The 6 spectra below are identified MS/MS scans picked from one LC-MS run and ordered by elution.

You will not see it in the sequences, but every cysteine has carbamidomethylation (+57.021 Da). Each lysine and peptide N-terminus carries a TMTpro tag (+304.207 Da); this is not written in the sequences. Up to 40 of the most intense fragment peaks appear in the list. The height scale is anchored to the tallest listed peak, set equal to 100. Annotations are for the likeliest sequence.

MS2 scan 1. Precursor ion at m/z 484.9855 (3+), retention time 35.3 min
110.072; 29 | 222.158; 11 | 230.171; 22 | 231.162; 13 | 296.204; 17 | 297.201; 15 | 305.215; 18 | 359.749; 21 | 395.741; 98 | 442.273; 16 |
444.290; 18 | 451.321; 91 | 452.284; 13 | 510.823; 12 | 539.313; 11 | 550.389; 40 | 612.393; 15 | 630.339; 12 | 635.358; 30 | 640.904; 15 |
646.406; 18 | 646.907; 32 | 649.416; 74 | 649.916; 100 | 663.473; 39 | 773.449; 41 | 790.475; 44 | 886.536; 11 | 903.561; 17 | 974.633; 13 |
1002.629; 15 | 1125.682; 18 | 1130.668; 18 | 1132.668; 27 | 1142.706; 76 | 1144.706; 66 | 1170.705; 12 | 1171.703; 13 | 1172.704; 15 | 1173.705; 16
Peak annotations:
mz,ion
451.321,y1
550.389,y2
663.473,y3
231.162,b1 2+
790.475,b4
395.741,b4 2+
903.561,b5
452.284,b5 2+
1002.629,b6
773.449,b4-NH3
886.536,b5-NH3
974.633,a6
305.215,whole tag
Assignment: RLTDLVK - probable, 95%
Mods: only the fixed ones; Calculated mass: 1451.9321 Da; Error: +1.8 ppm; Order not shown by the fragments: L2-D4

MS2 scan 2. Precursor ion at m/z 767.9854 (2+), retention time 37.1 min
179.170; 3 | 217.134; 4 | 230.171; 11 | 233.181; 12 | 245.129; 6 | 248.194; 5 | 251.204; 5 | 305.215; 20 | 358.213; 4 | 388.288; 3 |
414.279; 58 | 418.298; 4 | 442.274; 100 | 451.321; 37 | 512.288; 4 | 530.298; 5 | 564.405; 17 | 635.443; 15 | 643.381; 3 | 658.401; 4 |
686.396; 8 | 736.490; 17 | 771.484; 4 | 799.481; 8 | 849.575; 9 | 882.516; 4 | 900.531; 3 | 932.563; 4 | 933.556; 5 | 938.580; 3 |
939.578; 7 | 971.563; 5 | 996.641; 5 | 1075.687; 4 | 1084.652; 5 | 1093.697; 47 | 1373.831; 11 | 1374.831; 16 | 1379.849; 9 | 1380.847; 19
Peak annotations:
mz,ion
451.321,y1
564.405,y2
635.443,y3
736.490,y4
849.575,y5
996.641,y6
1093.697,y7
442.274,b1
686.396,b3
799.481,b4
900.531,b5
971.563,b6
1084.652,b7
1075.687,y7-H2O
882.516,b5-H2O
414.279,a1
658.401,a3
771.484,a4
217.134,internal PF-CO
245.129,internal PF
358.213,internal PFL
530.298,internal PFLTA
643.381,internal PFLTAL
305.215,whole tag
Assignment: HPFLTALK - confident, 99%
Mods: only the fixed ones; Calculated mass: 1533.9528 Da; Error: +2.2 ppm; Order not shown by the fragments: none

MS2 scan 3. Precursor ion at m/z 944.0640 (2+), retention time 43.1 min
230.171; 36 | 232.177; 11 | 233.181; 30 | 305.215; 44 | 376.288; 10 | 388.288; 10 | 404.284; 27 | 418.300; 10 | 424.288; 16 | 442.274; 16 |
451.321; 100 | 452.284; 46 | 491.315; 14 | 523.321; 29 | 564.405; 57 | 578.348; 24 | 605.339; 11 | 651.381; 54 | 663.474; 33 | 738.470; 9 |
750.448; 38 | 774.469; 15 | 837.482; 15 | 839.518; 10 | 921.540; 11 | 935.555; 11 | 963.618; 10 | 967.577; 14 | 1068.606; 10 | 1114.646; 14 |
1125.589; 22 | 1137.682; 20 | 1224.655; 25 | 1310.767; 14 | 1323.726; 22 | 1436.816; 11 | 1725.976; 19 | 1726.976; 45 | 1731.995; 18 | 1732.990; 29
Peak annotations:
mz,ion
451.321,y1
564.405,y2
663.474,y3
963.618,y6
1137.682,y8
452.284,b1
523.321,b2
651.381,b3
750.448,b4
837.482,b5
1125.589,b8
1224.655,b9
1323.726,b10
1436.816,b11
424.288,a1
935.555,p-NH3 2+
305.215,whole tag
Assignment: FAQVSSSNVVLK - confident, 99%
Mods: only the fixed ones; Calculated mass: 1886.1122 Da; Error: +0.6 ppm; Order not shown by the fragments: S7-N8

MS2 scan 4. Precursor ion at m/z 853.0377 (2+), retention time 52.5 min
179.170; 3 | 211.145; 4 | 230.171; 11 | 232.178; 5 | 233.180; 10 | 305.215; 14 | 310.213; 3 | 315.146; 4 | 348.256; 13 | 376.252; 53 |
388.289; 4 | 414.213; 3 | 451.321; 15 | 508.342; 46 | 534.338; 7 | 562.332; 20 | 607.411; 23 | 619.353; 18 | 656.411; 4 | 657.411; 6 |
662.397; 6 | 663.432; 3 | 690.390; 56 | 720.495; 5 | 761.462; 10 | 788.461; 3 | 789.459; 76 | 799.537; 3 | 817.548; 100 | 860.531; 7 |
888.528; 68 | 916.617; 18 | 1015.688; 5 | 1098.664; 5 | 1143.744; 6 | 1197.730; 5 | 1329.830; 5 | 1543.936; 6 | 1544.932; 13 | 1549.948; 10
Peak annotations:
mz,ion
451.321,y1
508.342,y2
607.411,y3
720.495,y4
817.548,y5
916.617,y6
1015.688,y7
1143.744,y9
1329.830,y10
376.252,b1
562.332,b2
619.353,b3
690.390,b4
789.459,b5
888.528,b6
1098.664,b8
1197.730,b9
348.256,a1
534.338,a2
662.397,a4
761.462,a5
860.531,a6
211.145,internal PL
310.213,internal VPL
315.146,internal WGA
414.213,internal WGAV
305.215,whole tag
Assignment: AWGAVVPLVGK - confident, 99%
Mods: only the fixed ones; Calculated mass: 1704.0584 Da; Error: +1.5 ppm; Order not shown by the fragments: none

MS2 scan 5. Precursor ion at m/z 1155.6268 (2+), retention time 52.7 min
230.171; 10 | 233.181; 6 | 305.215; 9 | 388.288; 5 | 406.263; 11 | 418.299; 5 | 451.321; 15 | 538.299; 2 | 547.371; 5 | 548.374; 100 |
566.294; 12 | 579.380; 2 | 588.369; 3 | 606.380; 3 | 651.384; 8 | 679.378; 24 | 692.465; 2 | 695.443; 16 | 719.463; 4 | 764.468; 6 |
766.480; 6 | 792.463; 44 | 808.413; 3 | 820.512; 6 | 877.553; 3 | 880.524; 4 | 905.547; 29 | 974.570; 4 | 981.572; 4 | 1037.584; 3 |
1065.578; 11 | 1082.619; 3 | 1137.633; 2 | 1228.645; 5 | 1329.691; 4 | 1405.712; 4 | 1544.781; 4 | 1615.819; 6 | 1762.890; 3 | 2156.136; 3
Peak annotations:
mz,ion
451.321,y1
548.374,y2
695.443,y3
766.480,y4
880.524,y5
981.572,y6
1082.619,y7
1405.712,y9
406.263,b1
566.294,b2
679.378,b3
792.463,b4
905.547,b5
1065.578,b6
1228.645,b7
1329.691,b8
1544.781,b10
1615.819,b11
1762.890,b12
538.299,a2
651.384,a3
764.468,a4
877.553,a5
1037.584,a6
305.215,whole tag
Assignment: TCLLICYTTNAFPK - confident, 99%
Mods: only the fixed ones; Calculated mass: 2309.2409 Da; Error: -0.8 ppm; Order not shown by the fragments: none

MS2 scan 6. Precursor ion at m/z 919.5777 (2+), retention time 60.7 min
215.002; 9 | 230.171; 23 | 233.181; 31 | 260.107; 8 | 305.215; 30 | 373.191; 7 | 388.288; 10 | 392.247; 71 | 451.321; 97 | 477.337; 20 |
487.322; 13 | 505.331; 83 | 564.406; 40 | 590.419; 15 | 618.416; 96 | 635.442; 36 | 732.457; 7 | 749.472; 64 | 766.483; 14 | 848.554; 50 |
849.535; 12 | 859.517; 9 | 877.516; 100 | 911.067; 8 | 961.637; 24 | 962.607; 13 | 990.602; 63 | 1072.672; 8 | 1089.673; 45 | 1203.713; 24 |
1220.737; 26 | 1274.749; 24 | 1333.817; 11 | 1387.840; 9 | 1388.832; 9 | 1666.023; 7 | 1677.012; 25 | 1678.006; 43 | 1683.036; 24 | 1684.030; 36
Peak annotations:
mz,ion
451.321,y1
564.406,y2
635.442,y3
848.554,y5
961.637,y6
1220.737,y8
1333.817,y9
392.247,b1
505.331,b2
618.416,b3
877.516,b5
990.602,b6
1089.673,b7
1203.713,b8
1274.749,b9
1387.840,b10
732.457,y4-NH3
1072.672,y7-NH3
487.322,b2-H2O
477.337,a2
590.419,a3
962.607,a6
911.067,p-NH3 2+
260.107,internal MQ
373.191,internal IMQ
305.215,whole tag
1388.832,b10 13C
Assignment: SIIMQIVNALK - confident, 99%
Mods: only the fixed ones; Calculated mass: 1837.1356 Da; Error: +2.8 ppm; Order not shown by the fragments: M4-Q5

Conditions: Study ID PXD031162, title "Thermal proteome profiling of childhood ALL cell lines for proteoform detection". Species of origin: Homo sapiens. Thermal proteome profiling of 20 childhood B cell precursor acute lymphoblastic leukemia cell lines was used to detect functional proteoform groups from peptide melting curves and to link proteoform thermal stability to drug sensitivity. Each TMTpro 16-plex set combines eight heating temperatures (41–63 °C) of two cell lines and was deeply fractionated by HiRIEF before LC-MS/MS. Recorded for this sample: material: cells; health: childhood B cell precursor acute lymphoblastic leukemia; extract: soluble protein after heat treatment; fraction: 56. Digest: trypsin. Acquired on Q Exactive HF with HCD.